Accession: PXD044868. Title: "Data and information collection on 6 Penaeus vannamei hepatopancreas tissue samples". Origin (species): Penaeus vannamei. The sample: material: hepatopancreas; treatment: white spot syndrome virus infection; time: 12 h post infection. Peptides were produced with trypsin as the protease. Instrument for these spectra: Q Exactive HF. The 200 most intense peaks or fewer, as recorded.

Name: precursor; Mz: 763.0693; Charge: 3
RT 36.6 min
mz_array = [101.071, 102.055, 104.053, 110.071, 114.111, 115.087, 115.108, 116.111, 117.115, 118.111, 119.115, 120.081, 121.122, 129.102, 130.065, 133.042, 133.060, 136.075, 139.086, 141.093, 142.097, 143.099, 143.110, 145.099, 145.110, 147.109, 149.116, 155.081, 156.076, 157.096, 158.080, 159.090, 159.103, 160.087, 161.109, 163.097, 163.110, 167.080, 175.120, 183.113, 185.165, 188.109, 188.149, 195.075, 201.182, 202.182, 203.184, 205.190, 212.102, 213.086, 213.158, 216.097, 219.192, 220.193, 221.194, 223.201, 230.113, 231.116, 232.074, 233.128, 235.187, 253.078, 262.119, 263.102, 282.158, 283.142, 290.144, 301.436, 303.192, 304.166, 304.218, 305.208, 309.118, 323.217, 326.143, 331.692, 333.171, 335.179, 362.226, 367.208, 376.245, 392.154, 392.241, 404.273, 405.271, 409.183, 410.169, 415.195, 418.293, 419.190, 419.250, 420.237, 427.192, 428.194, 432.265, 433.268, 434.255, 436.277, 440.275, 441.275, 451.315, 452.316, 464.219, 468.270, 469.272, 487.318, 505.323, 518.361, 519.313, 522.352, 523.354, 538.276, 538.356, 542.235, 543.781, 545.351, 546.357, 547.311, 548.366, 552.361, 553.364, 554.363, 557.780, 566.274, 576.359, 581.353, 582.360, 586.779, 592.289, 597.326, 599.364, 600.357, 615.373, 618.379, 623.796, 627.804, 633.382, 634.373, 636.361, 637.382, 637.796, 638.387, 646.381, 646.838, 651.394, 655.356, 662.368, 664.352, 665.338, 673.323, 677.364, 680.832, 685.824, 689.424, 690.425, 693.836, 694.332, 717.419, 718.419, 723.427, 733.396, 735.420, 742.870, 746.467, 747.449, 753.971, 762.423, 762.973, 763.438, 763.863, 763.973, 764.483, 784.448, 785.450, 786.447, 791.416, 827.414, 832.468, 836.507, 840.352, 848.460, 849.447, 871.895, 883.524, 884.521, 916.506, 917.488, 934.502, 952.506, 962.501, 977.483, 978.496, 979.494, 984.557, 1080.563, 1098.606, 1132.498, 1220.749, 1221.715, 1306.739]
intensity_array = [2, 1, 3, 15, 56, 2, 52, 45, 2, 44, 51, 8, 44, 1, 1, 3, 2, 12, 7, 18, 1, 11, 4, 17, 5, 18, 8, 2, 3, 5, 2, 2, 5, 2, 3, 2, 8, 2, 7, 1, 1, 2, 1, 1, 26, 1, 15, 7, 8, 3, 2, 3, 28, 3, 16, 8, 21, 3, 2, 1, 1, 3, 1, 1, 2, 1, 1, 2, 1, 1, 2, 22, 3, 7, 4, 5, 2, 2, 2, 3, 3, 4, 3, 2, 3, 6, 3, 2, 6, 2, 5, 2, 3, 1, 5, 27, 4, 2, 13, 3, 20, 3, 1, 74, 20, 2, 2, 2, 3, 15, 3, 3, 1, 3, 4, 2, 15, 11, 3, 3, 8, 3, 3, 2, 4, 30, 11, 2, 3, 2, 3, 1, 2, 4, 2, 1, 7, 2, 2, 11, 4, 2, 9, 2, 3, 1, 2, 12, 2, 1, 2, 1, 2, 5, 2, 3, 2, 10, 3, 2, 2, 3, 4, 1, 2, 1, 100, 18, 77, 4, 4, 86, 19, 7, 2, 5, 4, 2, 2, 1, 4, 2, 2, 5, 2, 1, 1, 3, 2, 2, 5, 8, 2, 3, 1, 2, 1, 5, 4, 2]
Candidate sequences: {"(itraq8)-NQVAM(ox)NPNNTVFDAK(itraq8)": "almost certain, 99%"}
Modified residues: an iTRAQ 8-plex tag on the N-terminus, oxidation on M5 and an iTRAQ 8-plex tag on K15
Elemental formula: C84[13C]14H159N27[15N]2O31S
Calculated monoisotopic mass: 2286.1888 Da
Precursor mass error: -1.2 ppm
Share of listed intensity explained: 29%
Neutral mass: 2286.186 Da
Order not fixed by the main ion series: M5-N6, P7-N8
Interpreted peaks:
- 101.071: immonium Q
- 104.053: immonium M
- 114.111: tag reporter
- 115.108: tag reporter
- 116.111: tag reporter
- 117.115: tag reporter
- 118.111: tag reporter
- 119.115: tag reporter
- 121.122: tag reporter
- 419.250: b1
- 451.315: y1
- 452.316: y1 iso1
- 505.323: y2-NH3
- 519.313: a2
- 522.352: y2
- 523.354: y2 iso1
- 547.311: b2
- 618.379: a3
- 637.382: y3
- 638.387: y3 iso1
- 646.381: b3
- 646.838: y9-NH3 2+
- 655.356: y9 2+
- 689.424: a4
- 690.425: a4 iso1
- 717.419: b4
- 718.419: b4 iso1
- 784.448: y4
- 785.450: y4 iso1
- 786.447: y4 iso2
- 883.524: y5
- 884.521: y5 iso1
- 978.496: b6
- 979.494: b6 iso1
- 984.557: y6
- 1098.606: y7